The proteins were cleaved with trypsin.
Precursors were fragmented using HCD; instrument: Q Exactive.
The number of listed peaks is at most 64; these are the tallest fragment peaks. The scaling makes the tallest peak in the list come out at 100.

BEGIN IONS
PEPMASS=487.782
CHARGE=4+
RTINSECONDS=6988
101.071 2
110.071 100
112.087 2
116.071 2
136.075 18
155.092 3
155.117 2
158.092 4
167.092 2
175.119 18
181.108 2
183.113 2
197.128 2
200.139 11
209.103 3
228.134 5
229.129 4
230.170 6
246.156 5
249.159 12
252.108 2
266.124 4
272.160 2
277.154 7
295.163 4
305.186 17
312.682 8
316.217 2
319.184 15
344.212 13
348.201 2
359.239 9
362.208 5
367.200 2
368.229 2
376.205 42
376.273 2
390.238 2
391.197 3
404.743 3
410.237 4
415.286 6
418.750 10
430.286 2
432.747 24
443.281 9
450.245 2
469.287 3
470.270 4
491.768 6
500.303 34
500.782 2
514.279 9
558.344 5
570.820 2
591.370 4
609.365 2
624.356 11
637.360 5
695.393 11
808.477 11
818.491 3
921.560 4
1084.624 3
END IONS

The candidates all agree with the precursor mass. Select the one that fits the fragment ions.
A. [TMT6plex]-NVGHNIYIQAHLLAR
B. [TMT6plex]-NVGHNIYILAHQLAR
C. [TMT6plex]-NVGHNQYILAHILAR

Option B, [TMT6plex]-NVGHNIYILAHQLAR.

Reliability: 0.99
Assignments: 175.119: y1, 246.156: y2, 359.239: y3, 624.356: y5, 312.682: y5++, 695.393: y6, 348.201: y6++, 808.477: y7, 404.743: y7++, 921.560: y8, 1084.624: y9, 344.212: b1, 443.281: b2, 500.303: b3, 637.360: b4, 319.184: b4++, 376.205: b5++, 432.747: b6++, 514.279: b7++, 570.820: b8++, 158.092: y1-NH3, 229.129: y2-NH3, 469.287: y4-H2O, 470.270: y4-NH3, 367.200: b5-H2O++, 316.217: a1, 415.286: a2, 609.365: a4, 181.108: internal AH-CO, 200.139: internal NI-CO, 209.103: internal AH, 228.134: internal NI, 249.159: internal IY-CO, 252.108: internal HN, 266.124: internal HQ, 277.154: internal IY, 390.238: internal IYI, 391.197: internal NIY, 450.245: internal LAHQ, 101.071: imm. Q, 110.071: imm. H, 112.087: imm. R-NH3, 136.075: imm. Y, 230.170: cleaved tag